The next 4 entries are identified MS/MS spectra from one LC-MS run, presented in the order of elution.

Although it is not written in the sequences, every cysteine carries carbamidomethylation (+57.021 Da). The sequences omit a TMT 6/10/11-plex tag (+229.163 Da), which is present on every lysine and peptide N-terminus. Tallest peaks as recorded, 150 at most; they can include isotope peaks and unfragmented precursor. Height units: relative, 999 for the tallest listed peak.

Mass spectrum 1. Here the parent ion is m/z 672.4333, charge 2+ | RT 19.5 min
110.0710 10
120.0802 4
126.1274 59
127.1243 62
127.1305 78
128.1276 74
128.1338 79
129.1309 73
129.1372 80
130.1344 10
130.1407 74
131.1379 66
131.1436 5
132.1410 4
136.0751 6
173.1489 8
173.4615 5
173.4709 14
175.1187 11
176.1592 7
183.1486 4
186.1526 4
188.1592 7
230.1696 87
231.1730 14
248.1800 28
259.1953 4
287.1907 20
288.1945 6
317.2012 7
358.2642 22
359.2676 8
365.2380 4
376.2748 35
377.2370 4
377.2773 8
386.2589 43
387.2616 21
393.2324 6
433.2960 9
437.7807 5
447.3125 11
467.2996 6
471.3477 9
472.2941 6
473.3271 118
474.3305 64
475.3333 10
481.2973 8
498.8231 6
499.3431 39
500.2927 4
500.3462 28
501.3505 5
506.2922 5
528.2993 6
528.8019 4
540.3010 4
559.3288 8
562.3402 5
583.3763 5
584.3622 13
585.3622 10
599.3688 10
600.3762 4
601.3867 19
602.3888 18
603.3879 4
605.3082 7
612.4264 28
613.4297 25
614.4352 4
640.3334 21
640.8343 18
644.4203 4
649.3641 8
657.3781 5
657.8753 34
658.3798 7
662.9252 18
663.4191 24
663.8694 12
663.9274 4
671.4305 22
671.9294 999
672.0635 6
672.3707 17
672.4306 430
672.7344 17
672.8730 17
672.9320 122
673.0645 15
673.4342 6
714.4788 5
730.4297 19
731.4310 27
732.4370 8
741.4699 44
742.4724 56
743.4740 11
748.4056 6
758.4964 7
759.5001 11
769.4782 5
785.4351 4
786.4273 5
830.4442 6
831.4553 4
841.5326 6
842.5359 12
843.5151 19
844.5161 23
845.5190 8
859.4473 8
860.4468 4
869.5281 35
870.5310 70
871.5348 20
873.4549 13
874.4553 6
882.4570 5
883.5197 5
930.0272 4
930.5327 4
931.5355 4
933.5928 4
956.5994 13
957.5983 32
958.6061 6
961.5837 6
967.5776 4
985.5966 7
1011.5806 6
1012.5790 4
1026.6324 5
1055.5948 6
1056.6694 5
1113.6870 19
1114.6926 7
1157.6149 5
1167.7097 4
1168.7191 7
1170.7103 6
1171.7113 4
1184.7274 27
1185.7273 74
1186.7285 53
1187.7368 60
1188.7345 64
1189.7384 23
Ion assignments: 376.2748 -> y(1) +K | 473.3271 -> y(2) +P | 601.3867 -> y(3) +Q | 730.4297 -> y(4) +E | 843.5151 -> y(5) +L | 956.5994 -> y(6) +L | 287.1907 -> b(1) +G | 386.2589 -> b(2) +V | 499.3431 -> b(3) +L | 612.4264 -> b(4) +L | 741.4699 -> b(5) +E | 869.5281 -> b(6) +Q | 583.3763 -> y(3)-H2O | 584.3622 -> y(3)-NH3 | 259.1953 -> a(1) | 358.2642 -> a(2) | 471.3477 -> a(3) | 841.5326 -> a(6) | 671.4305 -> prec++ | 230.1696 -> tag ion | 126.1274 -> reporter ion | 127.1243 -> reporter ion | 127.1305 -> reporter ion | 128.1276 -> reporter ion | 128.1338 -> reporter ion | 129.1309 -> reporter ion | 129.1372 -> reporter ion | 130.1344 -> reporter ion | 130.1407 -> reporter ion | 131.1379 -> reporter ion | 131.1436 -> reporter ion | 132.1410 -> reporter ion isotope | 231.1730 -> tag ion isotope | 288.1945 -> b(1) isotope | 359.2676 -> a(2) isotope | 377.2773 -> y(1) isotope | 387.2616 -> b(2) isotope | 474.3305 -> y(2) isotope | 475.3333 -> y(2) 2nd isotope | 500.3462 -> b(3) isotope | 501.3505 -> b(3) 2nd isotope | 585.3622 -> y(3)-NH3 isotope | 602.3888 -> y(3) isotope | 603.3879 -> y(3) 2nd isotope | 613.4297 -> b(4) isotope | 614.4352 -> b(4) 2nd isotope | 671.9294 -> prec++ isotope | 672.4306 -> prec++ 2nd isotope | 672.9320 -> prec++ 3rd isotope | 731.4310 -> y(4) isotope | 732.4370 -> y(4) 2nd isotope | 742.4724 -> b(5) isotope | 743.4740 -> b(5) 2nd isotope | 842.5359 -> a(6) isotope | 844.5161 -> y(5) isotope | 845.5190 -> y(5) 2nd isotope | 870.5310 -> b(6) isotope | 871.5348 -> b(6) 2nd isotope | 957.5983 -> y(6) isotope | 958.6061 -> y(6) 2nd isotope
Call: GVLLEQPK at M+2
Est. probability: 0.99
PTMs: only the fixed ones | Calculated mass: 1340.8433 Da | Protein: Monothiol glutaredoxin-5, mitochondrial (CTHT_0061790, G0SFE8)

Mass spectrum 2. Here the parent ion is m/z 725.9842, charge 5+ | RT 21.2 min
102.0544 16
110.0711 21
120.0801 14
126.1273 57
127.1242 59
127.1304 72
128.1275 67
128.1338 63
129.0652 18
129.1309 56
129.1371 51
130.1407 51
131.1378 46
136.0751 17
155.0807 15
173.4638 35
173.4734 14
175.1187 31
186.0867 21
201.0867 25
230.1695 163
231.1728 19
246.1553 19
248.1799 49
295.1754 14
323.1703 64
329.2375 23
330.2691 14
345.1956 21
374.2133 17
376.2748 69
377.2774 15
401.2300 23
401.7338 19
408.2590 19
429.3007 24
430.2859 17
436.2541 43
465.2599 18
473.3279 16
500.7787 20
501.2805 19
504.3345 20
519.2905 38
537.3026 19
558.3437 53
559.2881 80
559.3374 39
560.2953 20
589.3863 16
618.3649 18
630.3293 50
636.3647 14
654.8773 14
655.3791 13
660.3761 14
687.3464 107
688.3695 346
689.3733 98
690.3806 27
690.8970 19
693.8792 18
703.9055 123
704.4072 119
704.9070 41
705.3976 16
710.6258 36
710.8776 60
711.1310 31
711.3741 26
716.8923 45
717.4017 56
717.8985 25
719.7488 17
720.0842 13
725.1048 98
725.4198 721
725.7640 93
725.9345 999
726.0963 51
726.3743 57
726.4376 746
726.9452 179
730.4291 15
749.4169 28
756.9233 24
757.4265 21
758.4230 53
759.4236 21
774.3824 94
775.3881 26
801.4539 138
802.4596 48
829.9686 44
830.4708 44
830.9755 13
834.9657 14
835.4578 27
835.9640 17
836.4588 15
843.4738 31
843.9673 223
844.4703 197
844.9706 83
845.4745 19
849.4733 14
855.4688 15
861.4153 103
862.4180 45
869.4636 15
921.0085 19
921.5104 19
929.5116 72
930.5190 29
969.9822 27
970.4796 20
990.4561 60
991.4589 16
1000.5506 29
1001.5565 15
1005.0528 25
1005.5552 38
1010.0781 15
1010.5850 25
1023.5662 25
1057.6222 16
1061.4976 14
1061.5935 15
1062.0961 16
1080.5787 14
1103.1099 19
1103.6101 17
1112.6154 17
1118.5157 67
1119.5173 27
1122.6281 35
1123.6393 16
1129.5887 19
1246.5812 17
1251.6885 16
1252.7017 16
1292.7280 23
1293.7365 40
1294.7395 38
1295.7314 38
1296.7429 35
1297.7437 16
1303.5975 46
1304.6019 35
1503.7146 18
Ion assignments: 175.1187 -> y(1) +R | 246.1553 -> y(2) +A | 374.2133 -> y(3) +Q | 559.2881 -> y(5) +GQ | 630.3293 -> y(6) +A | 687.3464 -> y(7) +G | 774.3824 -> y(8) +S | 861.4153 -> y(9) +S | 990.4561 -> y(10) +E | 1061.4976 -> y(11) +A | 1118.5157 -> y(12) +G | 1246.5812 -> y(13) +Q | 1303.5975 -> y(14) +G | 1503.7146 -> y(16) +TV | 969.9822 -> y(21)++ | 430.2859 -> b(2) +SL | 688.3695 -> b(4) +EE | 801.4539 -> b(5) +I | 929.5116 -> b(6) +Q | 1000.5506 -> b(7) +A | 1129.5887 -> b(8) +E | 843.9673 -> b(11)++ +EAK | 921.0085 -> b(13)++ +PG | 1005.0528 -> b(15)++ +PA | 1061.5935 -> b(16)++ +I | 834.9657 -> b(11)-H2O++ | 835.4578 -> b(11)-NH3++ | 1103.1099 -> b(17)-H2O++ | 660.3761 -> a(4) | 129.0652 -> GA internal | 155.0807 -> PG internal | 186.0867 -> GQ internal | 201.0867 -> AE internal | 323.1703 -> PGPA internal | 429.3007 -> AK internal | 436.2541 -> PGPAI internal | 537.3026 -> PGPAIT internal | 558.3437 -> EAK internal | 102.0544 -> immonium E | 230.1695 -> tag ion | 126.1273 -> reporter ion | 127.1242 -> reporter ion | 127.1304 -> reporter ion | 128.1275 -> reporter ion | 128.1338 -> reporter ion | 129.1309 -> reporter ion | 129.1371 -> reporter ion | 130.1407 -> reporter ion | 131.1378 -> reporter ion | 231.1728 -> tag ion isotope | 560.2953 -> y(5) isotope | 689.3733 -> b(4) isotope | 690.3806 -> b(4) 2nd isotope | 775.3881 -> y(8) isotope | 802.4596 -> b(5) isotope | 835.9640 -> b(11)-NH3++ isotope | 836.4588 -> b(11)-NH3++ 2nd isotope | 844.4703 -> b(11)++ isotope | 844.9706 -> b(11)++ 2nd isotope | 845.4745 -> b(11)++ 3rd isotope | 862.4180 -> y(9) isotope | 921.5104 -> b(13)++ isotope | 930.5190 -> b(6) isotope | 970.4796 -> y(21)++ isotope | 991.4589 -> y(10) isotope | 1001.5565 -> b(7) isotope | 1005.5552 -> b(15)++ isotope | 1062.0961 -> b(16)++ isotope | 1103.6101 -> b(17)-H2O++ isotope | 1119.5173 -> y(12) isotope | 1304.6019 -> y(14) isotope
Call: SLEEIQAEEAKPGPAITVGQGAESSGAGQQAR at M+1
Est. probability: 0.99
PTMs: only the fixed ones | Calculated mass: 3623.8797 Da | Protein: C2H2-type domain-containing protein (CTHT_0063690, G0SEG7)

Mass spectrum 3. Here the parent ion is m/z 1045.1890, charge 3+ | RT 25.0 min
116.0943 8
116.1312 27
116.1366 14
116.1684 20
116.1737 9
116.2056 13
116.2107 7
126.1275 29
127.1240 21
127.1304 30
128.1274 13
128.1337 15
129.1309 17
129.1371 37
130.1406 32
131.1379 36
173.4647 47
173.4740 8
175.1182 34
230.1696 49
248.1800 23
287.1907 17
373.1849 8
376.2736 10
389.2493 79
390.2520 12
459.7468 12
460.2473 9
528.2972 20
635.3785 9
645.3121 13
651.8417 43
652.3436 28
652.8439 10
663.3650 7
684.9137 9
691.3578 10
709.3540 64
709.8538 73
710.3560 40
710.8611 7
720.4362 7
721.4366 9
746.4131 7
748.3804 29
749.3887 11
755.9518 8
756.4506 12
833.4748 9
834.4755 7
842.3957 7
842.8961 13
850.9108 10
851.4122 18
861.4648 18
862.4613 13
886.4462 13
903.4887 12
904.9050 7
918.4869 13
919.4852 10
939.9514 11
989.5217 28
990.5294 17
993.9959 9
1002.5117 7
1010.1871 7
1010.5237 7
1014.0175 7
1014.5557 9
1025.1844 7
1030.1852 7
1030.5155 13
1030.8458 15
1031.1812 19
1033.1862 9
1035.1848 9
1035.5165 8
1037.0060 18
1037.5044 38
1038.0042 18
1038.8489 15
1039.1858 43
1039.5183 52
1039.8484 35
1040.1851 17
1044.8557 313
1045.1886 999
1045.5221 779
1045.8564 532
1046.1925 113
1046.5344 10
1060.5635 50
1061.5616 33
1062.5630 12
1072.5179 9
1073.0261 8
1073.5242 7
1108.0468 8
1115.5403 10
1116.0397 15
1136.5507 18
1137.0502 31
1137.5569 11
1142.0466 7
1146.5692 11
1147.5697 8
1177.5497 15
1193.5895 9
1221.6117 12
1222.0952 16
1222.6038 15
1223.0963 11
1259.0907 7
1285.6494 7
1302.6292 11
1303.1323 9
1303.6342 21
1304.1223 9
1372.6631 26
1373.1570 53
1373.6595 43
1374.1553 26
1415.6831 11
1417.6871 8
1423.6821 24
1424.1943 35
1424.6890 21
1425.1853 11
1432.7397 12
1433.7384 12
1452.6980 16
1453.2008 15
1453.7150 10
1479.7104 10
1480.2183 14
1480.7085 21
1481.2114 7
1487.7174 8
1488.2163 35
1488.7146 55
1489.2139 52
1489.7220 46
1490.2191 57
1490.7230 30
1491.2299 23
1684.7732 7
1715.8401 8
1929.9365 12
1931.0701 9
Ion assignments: 175.1182 -> y(1) +R | 389.2493 -> y(3) +TI | 903.4887 -> y(8) | 1146.5692 -> y(10) +NE | 651.8417 -> y(11)++ +R | 1417.6871 -> y(12) +D | 709.3540 -> y(12)++ | 850.9108 -> y(15)++ +PAD | 1037.0060 -> y(19)++ | 1072.5179 -> y(20)++ +A | 1108.0468 -> y(21)++ +A | 1136.5507 -> y(22)++ +G | 1221.6117 -> y(24)++ +GI | 1423.6821 -> y(28)++ | 287.1907 -> b(1) +G | 528.2972 -> b(4) +PGS | 691.3578 -> b(5) +Y | 748.3804 -> b(6) +G | 861.4648 -> b(7) +I | 918.4869 -> b(8) +G | 989.5217 -> b(9) +A | 1060.5635 -> b(10) +A | 1432.7397 -> b(14) | 1715.8401 -> b(17) +PAD | 993.9959 -> b(19)++ +DR | 1115.5403 -> b(21)++ +NE | 1372.6631 -> b(26)++ | 1479.7104 -> b(28)++ +TI | 1285.6494 -> y(11)-NH3 | 842.3957 -> y(15)-NH3++ | 663.3650 -> a(5) | 833.4748 -> a(7) | 1038.8489 -> prec-H2O+++ | 1039.1858 -> prec-NH3+++ | 1044.8557 -> prec+++ | 373.1849 -> APFG internal | 230.1696 -> tag ion | 126.1275 -> reporter ion | 127.1240 -> reporter ion | 127.1304 -> reporter ion | 128.1274 -> reporter ion | 128.1337 -> reporter ion | 129.1309 -> reporter ion | 129.1371 -> reporter ion | 130.1406 -> reporter ion | 131.1379 -> reporter ion | 390.2520 -> y(3) isotope | 652.3436 -> y(11)++ isotope | 652.8439 -> y(11)++ 2nd isotope | 709.8538 -> y(12)++ isotope | 710.3560 -> y(12)++ 2nd isotope | 710.8611 -> y(12)++ 3rd isotope | 749.3887 -> b(6) isotope | 834.4755 -> a(7) isotope | 842.8961 -> y(15)-NH3++ isotope | 851.4122 -> y(15)++ isotope | 862.4613 -> b(7) isotope | 919.4852 -> b(8) isotope | 990.5294 -> b(9) isotope | 1037.5044 -> y(19)++ isotope | 1038.0042 -> y(19)++ 2nd isotope | 1039.5183 -> prec-NH3+++ isotope | 1039.8484 -> prec-NH3+++ 2nd isotope | 1040.1851 -> prec-NH3+++ 3rd isotope | 1045.1886 -> prec+++ isotope | 1045.5221 -> prec+++ 2nd isotope | 1045.8564 -> prec+++ 3rd isotope | 1061.5616 -> b(10) isotope | 1062.5630 -> b(10) 2nd isotope | 1073.0261 -> y(20)++ isotope | 1073.5242 -> y(20)++ 2nd isotope | 1116.0397 -> b(21)++ isotope | 1137.0502 -> y(22)++ isotope | 1137.5569 -> y(22)++ 2nd isotope | 1147.5697 -> y(10) isotope | 1373.1570 -> b(26)++ isotope | 1373.6595 -> b(26)++ 2nd isotope | 1374.1553 -> b(26)++ 3rd isotope | 1424.1943 -> y(28)++ isotope | 1424.6890 -> y(28)++ 2nd isotope | 1425.1853 -> y(28)++ 3rd isotope | 1433.7384 -> b(14) isotope | 1480.2183 -> b(28)++ isotope | 1480.7085 -> b(28)++ 2nd isotope | 1481.2114 -> b(28)++ 3rd isotope
Call: GPGSYGIGAAPFGAPADDRNEQSALDTIR at M+1
Est. probability: 0.99
PTMs: only the fixed ones | Calculated mass: 3131.5475 Da | Protein: Uncharacterized protein (CTHT_0057550, G0SCK4)

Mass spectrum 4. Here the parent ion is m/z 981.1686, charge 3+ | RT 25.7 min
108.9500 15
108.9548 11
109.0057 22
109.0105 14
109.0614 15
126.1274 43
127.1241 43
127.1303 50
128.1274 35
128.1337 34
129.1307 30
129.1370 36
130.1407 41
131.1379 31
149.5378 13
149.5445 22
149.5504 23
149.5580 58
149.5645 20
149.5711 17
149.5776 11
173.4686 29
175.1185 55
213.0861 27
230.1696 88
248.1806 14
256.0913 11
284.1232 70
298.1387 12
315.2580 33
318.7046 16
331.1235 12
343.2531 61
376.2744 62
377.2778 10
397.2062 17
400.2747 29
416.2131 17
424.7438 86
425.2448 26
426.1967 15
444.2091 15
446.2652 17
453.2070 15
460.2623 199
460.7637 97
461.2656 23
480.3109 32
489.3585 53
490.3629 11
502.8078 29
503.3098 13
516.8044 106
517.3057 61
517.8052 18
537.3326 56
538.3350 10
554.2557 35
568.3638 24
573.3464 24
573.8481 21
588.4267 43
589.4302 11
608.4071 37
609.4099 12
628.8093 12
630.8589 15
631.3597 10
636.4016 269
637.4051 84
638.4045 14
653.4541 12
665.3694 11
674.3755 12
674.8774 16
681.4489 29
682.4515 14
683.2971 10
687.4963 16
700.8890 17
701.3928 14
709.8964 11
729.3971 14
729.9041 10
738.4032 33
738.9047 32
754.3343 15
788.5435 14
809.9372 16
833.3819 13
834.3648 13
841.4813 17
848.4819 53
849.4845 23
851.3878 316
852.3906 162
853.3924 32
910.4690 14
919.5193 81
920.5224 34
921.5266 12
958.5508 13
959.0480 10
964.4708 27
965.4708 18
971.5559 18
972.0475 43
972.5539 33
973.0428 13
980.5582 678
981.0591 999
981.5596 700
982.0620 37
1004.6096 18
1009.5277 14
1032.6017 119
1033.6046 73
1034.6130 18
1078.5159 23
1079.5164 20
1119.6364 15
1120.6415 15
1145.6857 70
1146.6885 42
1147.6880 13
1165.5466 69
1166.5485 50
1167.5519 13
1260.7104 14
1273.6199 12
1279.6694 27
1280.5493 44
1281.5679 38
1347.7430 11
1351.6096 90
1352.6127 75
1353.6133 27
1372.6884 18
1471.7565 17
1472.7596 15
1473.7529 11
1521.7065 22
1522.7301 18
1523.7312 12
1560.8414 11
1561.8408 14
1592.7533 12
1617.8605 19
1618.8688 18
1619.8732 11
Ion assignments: 175.1185 -> y(1) +R | 453.2070 -> y(3) +YD | 554.2557 -> y(4) +T | 683.2971 -> y(5) +E | 754.3343 -> y(6) +A | 851.3878 -> y(7) +P | 426.1967 -> y(7)++ | 964.4708 -> y(8) +I | 1078.5159 -> y(9) +N | 1165.5466 -> y(10) +S | 1351.6096 -> y(12) +AD | 1521.7065 -> y(14) +GI | 1592.7533 -> y(15) +A | 343.2531 -> b(1) +I | 480.3109 -> b(2) +H | 537.3326 -> b(3) +G | 636.4016 -> b(4) +V | 318.7046 -> b(4)++ | 848.4819 -> b(6) +PD | 424.7438 -> b(6)++ | 919.5193 -> b(7) +A | 460.2623 -> b(7)++ | 1032.6017 -> b(8) +L | 516.8044 -> b(8)++ | 1145.6857 -> b(9) +I | 573.3464 -> b(9)++ | 1260.7104 -> b(10) +N(deam) | 630.8589 -> b(10)++ | 1347.7430 -> b(11) +S | 674.3755 -> b(11)++ | 709.8964 -> b(12)++ +A | 738.4032 -> b(13)++ +G | 833.3819 -> y(7)-H2O | 834.3648 -> y(7)-NH3 | 665.3694 -> b(11)-H2O++ | 700.8890 -> b(12)-H2O++ | 729.3971 -> b(13)-H2O++ | 315.2580 -> a(1) | 608.4071 -> a(4) | 1004.6096 -> a(8) | 213.0861 -> PD internal | 284.1232 -> PDA internal | 298.1387 -> PAE internal | 331.1235 -> N(deam)SAG internal | 397.2062 -> PDAL internal | 230.1696 -> tag ion | 126.1274 -> reporter ion | 127.1241 -> reporter ion | 127.1303 -> reporter ion | 128.1274 -> reporter ion | 128.1337 -> reporter ion | 129.1307 -> reporter ion | 129.1370 -> reporter ion | 130.1407 -> reporter ion | 131.1379 -> reporter ion | 425.2448 -> b(6)++ isotope | 460.7637 -> b(7)++ isotope | 461.2656 -> b(7)++ 2nd isotope | 517.3057 -> b(8)++ isotope | 517.8052 -> b(8)++ 2nd isotope | 538.3350 -> b(3) isotope | 573.8481 -> b(9)++ isotope | 609.4099 -> a(4) isotope | 631.3597 -> b(10)++ isotope | 637.4051 -> b(4) isotope | 638.4045 -> b(4) 2nd isotope | 674.8774 -> b(11)++ isotope | 701.3928 -> b(12)-H2O++ isotope | 729.9041 -> b(13)-H2O++ isotope | 738.9047 -> b(13)++ isotope | 849.4845 -> b(6) isotope | 852.3906 -> y(7) isotope | 853.3924 -> y(7) 2nd isotope | 920.5224 -> b(7) isotope | 921.5266 -> b(7) 2nd isotope | 965.4708 -> y(8) isotope | 1033.6046 -> b(8) isotope | 1034.6130 -> b(8) 2nd isotope | 1079.5164 -> y(9) isotope | 1146.6885 -> b(9) isotope | 1147.6880 -> b(9) 2nd isotope | 1166.5485 -> y(10) isotope | 1167.5519 -> y(10) 2nd isotope | 1352.6127 -> y(12) isotope | 1353.6133 -> y(12) 2nd isotope
Call: IHGVPDALIN(deam)SAGIADSNIPAETYDR at M+2
Est. probability: 0.90
PTMs: deamidation on N10 | Calculated mass: 2938.4875 Da | Protein: Uncharacterized protein (CTHT_0044120, G0S908)

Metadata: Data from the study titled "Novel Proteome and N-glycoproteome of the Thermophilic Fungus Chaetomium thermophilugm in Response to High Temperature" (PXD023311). The biological source of the sample is Thermochaetoides thermophila. Experimental condition: strain: CGMCC 3.17990; material: mycelium; medium: CCM medium; time: 3 days growth; temperature: 30, 50 and 55 °C mixed in one TMT set; fraction: 9. The proteins were cleaved with trypsin. The measurements used Q Exactive Plus as the mass spectrometer and HCD for fragmentation.